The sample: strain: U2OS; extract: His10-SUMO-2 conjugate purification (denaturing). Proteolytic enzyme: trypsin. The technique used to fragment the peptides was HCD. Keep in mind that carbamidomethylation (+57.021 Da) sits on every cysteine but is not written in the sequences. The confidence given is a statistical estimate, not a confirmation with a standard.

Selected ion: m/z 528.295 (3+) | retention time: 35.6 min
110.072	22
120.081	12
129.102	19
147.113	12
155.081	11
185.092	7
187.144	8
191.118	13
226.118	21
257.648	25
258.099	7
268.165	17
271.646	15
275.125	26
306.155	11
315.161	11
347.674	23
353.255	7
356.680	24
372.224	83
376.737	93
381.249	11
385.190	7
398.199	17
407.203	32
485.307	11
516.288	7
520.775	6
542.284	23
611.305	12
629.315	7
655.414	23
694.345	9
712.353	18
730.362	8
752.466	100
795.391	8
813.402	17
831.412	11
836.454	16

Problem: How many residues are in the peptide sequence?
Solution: Peptide length = 15 residues.

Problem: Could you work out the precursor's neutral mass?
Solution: 1581.863 Da, found by subtracting 1.00728 from the m/z and multiplying the difference by 3.

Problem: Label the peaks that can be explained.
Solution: 147.113 = y1 +K; 372.224 = y3 +PQ; 485.307 = y4 +I; 655.414 = y6 +GI; 752.466 = y7 +P; 376.737 = y7²⁺; 275.125 = b2 +HH; 542.284 = b5 +GPI; 271.646 = b5²⁺; 629.315 = b6 +S; 315.161 = b6²⁺; 730.362 = b7 +T; 831.412 = b8 +T; 129.102 = y1-H2O; 611.305 = b6-H2O; 306.155 = b6-H2O²⁺; 712.353 = b7-H2O; 356.680 = b7-H2O²⁺; 813.402 = b8-H2O; 407.203 = b8-H2O²⁺; 155.081 = internal GP; 226.118 = internal PQ; 268.165 = internal GPI; 381.249 = internal PGII; 110.072 = H immonium

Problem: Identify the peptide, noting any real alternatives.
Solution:
  HHGPISTTPGIIPQK: 0.99

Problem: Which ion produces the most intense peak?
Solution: m/z 752.466 is y7: the last 7 residues (PGIIPQK), charge 1+.

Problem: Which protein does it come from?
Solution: Cyclin-T2 (CCNT2, O60583), residues 419 to 433.